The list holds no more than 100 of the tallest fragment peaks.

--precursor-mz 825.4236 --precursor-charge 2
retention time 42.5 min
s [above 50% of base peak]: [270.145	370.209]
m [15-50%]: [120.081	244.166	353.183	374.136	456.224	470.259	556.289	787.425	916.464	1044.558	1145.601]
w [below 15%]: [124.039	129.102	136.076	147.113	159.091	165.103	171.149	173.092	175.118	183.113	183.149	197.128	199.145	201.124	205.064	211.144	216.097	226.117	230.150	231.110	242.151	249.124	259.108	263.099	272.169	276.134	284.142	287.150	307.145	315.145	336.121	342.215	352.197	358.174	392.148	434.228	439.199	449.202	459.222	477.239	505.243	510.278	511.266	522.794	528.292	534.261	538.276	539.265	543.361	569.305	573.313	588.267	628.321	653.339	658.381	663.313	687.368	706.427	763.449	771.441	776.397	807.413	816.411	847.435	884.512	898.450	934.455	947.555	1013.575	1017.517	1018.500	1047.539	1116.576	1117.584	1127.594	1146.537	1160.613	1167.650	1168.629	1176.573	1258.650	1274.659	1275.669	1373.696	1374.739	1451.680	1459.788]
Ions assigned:
129.102 → y1-H2O
147.113 → y1
171.149 → a2
199.145 → b2
307.145 → y2
459.222 → y8-NH3++
534.261 → y4
663.313 → y5
776.397 → y6
816.411 → precursor-H2O++
847.435 → y7
916.464 → y8-H2O
934.455 → y8
1047.539 → y9
1116.576 → b11
1117.584 → b11 M+1
1176.573 → y10
1451.680 → y13
Best match: VVSSTELSALENIC(+57.02)K
Match probability: 0.90
Not ruled out: EFDLTKEEDLAALR (confidence 0.05)
Different peptides fit this precursor.
PTMs: carbamidomethylation on C14; Formula: C69H120N18O26S; Precursor mass error: -0.9 ppm; Share of listed intensity explained: 15%; Cleavages seen: 10 of 14; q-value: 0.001; Protein match: Threonine--tRNA ligase 2, cytoplasmic (Tars3, Q8BLY2); Protein positions: 260-274; Taxon: Mus musculus; Precursor neutral mass: 1648.833 Da; Order not shown by the fragments: S3-T5, N12-I13

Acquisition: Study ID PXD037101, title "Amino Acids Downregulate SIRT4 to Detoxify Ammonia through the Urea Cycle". Species: Mus musculus. Proteolysis was carried out with trypsin. Setup: Orbitrap Fusion Lumos, HCD.